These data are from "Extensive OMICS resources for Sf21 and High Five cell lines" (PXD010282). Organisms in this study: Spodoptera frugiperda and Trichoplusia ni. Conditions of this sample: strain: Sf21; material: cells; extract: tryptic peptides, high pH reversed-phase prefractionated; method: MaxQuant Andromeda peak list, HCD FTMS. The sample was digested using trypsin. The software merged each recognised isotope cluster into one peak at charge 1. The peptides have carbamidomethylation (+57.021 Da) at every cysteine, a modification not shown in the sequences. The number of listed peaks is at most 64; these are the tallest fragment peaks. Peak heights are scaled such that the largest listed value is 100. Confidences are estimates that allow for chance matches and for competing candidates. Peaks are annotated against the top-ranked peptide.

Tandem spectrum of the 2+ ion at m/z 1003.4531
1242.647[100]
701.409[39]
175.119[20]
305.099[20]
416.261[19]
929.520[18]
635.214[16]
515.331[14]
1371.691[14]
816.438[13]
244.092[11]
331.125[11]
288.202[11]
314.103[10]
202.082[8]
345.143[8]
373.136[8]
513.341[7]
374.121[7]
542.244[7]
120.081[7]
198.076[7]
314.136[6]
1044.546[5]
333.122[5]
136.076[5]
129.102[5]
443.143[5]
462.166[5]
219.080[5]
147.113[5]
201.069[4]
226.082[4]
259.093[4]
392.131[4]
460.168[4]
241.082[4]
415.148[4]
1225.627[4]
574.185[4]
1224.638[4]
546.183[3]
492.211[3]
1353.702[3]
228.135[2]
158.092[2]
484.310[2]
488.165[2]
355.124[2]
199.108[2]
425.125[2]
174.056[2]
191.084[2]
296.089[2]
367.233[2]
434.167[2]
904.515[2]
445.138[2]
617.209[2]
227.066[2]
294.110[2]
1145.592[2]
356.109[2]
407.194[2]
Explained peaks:
  175.119 y1 +R
  288.202 y2 +L
  416.261 y3 +Q
  515.331 y4 +V
  701.409 y5 +W
  816.438 y6 +D
  929.520 y7 +L
  1044.546 y8 +D
  1145.592 y9 +T
  1242.647 y10 +P
  1371.691 y11 +E
  174.056 b1 +[+42.0106]-M
  305.099 b2 +M
  392.131 b3 +S
  635.214 b5 +NE
  158.092 y1-NH3
  1224.638 y10-H2O
  1225.627 y10-NH3
  374.121 b3-H2O
  488.165 b4-H2O
  617.209 b5-H2O
  191.084 int(MS-CO)
  199.108 int(PT)
  201.069 int(MS-H2O)
  202.082 int(SN)
  219.080 int(MS)
  226.082 int(NE-H2O)
  228.135 int(VQ)
  241.082 int(EE-H2O)
  244.092 int(NE)
  259.093 int(EE)
  314.136 int(PTD)
  331.125 int(SNE)
  333.122 int(MSN)
  355.124 int(NEE-H2O)
  373.136 int(NEE)
  460.168 int(SNEE)
  462.166 int(MSNE)
  542.244 int(PTDLD)
Putative peptide: [+42.0106]-MMSNEEPTDLDWVQLR (99%)
PTMs: acetylation on the N-terminus
Chemical formula: C85H132N22O30S2
Theoretical neutral mass: 2004.8921 Da
Mass error: -0.2 ppm
Explained intensity: 81%
Backbone bonds with an ion: 14 of 15
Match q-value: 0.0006
Protein match: HIG1 domain family member 2A, mitochondrial-like (LOC126912933, A0A2H1VMD5)
Protein positions: 1-16
Species: Spodoptera frugiperda
Measured neutral mass: 2004.892 Da